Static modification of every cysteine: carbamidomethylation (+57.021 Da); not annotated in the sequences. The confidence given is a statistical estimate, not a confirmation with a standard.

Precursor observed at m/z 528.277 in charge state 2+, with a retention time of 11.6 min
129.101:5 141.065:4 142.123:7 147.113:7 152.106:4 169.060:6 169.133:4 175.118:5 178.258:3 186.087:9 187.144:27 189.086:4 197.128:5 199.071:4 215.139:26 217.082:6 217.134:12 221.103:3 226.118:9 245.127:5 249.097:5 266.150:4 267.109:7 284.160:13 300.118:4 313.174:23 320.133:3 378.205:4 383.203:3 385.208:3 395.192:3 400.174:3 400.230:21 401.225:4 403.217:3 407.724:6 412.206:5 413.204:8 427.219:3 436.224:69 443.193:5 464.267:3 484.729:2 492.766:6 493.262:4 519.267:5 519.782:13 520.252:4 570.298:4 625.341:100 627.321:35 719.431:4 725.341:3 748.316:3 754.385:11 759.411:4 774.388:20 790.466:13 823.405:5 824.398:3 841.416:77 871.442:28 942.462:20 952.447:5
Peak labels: 175.118 y1, 400.230 y3, 625.341 y5, 313.174 y5^2, 754.385 y6, 841.416 y7, 942.462 y8, 215.139 b2, 383.203 y3-NH3, 823.405 y7-H2O, 412.206 y7-H2O^2, 197.128 b2-H2O, 284.160 b3-H2O, 413.204 b4-H2O, 187.144 a2, 519.267 precursor-H2O^2, 189.086 internal TS, 199.071 internal SE-H2O, 217.082 internal SE, 226.118 internal PQ
Match: LTSEPQPQR, 0.99
Taxon: Mus musculus
Precursor neutral mass: 1054.539 Da

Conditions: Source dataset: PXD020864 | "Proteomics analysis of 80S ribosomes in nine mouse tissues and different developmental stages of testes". This one is from Mus musculus. Sample details: material: testis; time: 4 weeks postnatal; extract: 80S ribosome (monosome) proteins. Digest: trypsin. The mass spectrometer used was Orbitrap Fusion Lumos, with HCD as the fragmentation method.